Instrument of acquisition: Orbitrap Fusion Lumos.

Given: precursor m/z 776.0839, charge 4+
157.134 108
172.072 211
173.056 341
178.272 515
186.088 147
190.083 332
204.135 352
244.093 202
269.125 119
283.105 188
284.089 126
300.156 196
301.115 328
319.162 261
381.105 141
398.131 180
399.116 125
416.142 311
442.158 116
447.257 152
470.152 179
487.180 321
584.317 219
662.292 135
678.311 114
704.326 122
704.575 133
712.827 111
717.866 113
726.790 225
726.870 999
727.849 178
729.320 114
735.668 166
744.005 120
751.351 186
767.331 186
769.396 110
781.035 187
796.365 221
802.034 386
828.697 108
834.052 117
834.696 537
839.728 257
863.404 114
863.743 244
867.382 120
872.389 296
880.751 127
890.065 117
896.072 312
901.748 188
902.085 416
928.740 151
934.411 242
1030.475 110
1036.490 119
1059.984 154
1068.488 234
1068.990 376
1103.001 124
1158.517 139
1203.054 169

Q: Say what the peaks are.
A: 204.135 (y2 +GK), 319.162 (y3 +D), 447.257 (y4 +K), 584.317 (y5 +H), 769.396 (y7 +AN), 1030.475 (y9 +M[+15.9949]N), 1068.488 (y18++), 834.696 (y21+++ +AQS[+79.9663]), 872.389 (y22+++ +I), 896.072 (y23+++ +A), 934.411 (y24+++ +D), 173.056 (b2 +DG), 301.115 (b3 +Q), 416.142 (b4 +D), 487.180 (b5 +A), 1036.490 (y18-CH4SO++), 1059.984 (y18-NH3++), 1103.001 (y19-H3PO4++), 283.105 (b3-H2O), 284.089 (b3-NH3), 398.131 (b4-H2O), 399.116 (b4-NH3), 470.152 (b5-NH3), 300.156 (DAI internal), 1068.990 (y18++ 13C)

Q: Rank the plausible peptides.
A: DGQDAIAQS[+79.9663]PEKESKDYEM[+15.9949]NANHKDGK (prob. 95%)

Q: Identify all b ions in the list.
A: b2, b3, b4 and b5.

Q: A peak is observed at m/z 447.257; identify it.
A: m/z 447.257 is labelled y4, which refers to the last 4 residues (KDGK), charge 1+.

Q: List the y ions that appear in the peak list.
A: y2, y3, y4, y5, y7, y9, y18, y21, y22, y23 and y24.

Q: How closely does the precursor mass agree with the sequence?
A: m/z calculated: 776.0843. Resulting error: -0.5 ppm.